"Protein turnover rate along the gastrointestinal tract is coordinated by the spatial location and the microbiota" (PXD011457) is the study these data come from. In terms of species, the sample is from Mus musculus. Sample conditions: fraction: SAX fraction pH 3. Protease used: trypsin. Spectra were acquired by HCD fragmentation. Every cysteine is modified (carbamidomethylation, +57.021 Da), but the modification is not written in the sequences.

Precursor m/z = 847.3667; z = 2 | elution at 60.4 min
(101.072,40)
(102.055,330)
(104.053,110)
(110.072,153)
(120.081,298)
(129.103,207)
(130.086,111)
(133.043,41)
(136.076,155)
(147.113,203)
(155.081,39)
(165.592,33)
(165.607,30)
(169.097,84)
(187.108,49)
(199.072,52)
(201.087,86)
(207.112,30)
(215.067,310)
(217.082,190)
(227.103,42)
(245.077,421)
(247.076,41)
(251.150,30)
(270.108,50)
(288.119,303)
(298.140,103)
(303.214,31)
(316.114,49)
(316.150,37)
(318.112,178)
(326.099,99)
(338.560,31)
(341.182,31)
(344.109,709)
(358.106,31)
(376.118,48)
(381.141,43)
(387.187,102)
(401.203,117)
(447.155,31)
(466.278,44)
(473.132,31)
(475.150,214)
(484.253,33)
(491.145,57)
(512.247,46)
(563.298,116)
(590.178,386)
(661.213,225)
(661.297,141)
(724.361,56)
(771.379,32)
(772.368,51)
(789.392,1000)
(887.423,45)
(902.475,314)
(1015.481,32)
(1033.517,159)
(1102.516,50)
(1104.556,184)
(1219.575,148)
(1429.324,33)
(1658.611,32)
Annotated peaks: [(102.055, "immonium E"), (104.053, "immonium M"), (129.103, "y1-H2O"), (130.086, "y1-NH3"), (147.113, "y1"), (215.067, "b2"), (217.082, "DE-CO internal"), (227.103, "PE internal"), (245.077, "DE internal"), (247.076, "MD internal"), (316.114, "a3"), (318.112, "MDA internal"), (326.099, "b3-H2O"), (344.109, "b3"), (358.106, "DEM-H2O internal"), (376.118, "DEM internal"), (447.155, "a4"), (475.150, "b4"), (491.145, "DEMD internal"), (512.247, "PERE internal"), (563.298, "y4"), (590.178, "b5"), (661.213, "b6"), (771.379, "y6-H2O"), (772.368, "y6-NH3"), (789.392, "y6"), (902.475, "y7"), (1033.517, "y8"), (1104.556, "y9"), (1219.575, "y10")]
Leading candidate: [Acetyl]-GDEMDAMIPEREMK - near certain
Formula: C68H112N18O26S3; Calculated monoisotopic mass: 1692.7157 Da; Precursor mass error: +1.8 ppm; Explained intensity: 71%; Bond coverage: 9 of 13; From protein: Nuclear pore complex protein Nup214 (Nup214, Q80U93); Organism: Mus musculus; Order taken from the database: G1-D2, P9-E10, R11-M13